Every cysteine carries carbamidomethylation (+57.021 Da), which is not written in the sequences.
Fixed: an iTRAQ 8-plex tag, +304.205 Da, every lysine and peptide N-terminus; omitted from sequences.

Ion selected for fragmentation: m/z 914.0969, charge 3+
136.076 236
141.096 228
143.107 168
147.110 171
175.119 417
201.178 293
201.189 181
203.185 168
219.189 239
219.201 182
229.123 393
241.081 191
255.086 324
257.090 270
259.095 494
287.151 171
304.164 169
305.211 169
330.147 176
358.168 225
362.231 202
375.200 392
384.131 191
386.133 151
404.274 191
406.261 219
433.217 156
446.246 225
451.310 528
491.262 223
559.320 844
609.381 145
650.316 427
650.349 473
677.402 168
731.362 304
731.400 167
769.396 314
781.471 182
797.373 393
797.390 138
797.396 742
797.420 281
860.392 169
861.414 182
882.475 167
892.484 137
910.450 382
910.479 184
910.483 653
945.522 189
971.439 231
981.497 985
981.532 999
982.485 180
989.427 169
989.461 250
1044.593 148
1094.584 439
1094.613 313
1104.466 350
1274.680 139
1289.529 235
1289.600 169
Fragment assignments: b6 = 981.532, y5 = 559.320, b4 = 797.396, b5 = 910.483, y1 = 175.119, y3 = 375.200, y10 = 1104.466, b7 = 1094.613, y7 = 731.362, y9 = 989.461, y9-H2O = 971.439, y3-NH3 = 358.168, b1 = 406.261, y2 = 304.164, whole tag = 305.211, b5-H2O = 892.484
Proposed peptide: TEDFLAIVEEGQDEEGDLAAER
P(correct): 99%
PTMs: only the fixed ones
Elemental formula: C109[13C]7H182N29[15N]O46
Calculated monoisotopic mass: 2739.3030 Da
Intensity explained: 35%

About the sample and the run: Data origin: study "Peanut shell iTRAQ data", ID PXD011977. Source species: Arachis hypogaea. Conditions of this sample: run type: fraction series; material: shell; extract: high-pH reversed-phase peptide fraction; itraq channels: mixed treatment conditions. The peptides result from digestion with trypsin. The mass spectrometer used for acquisition was TripleTOF 5600.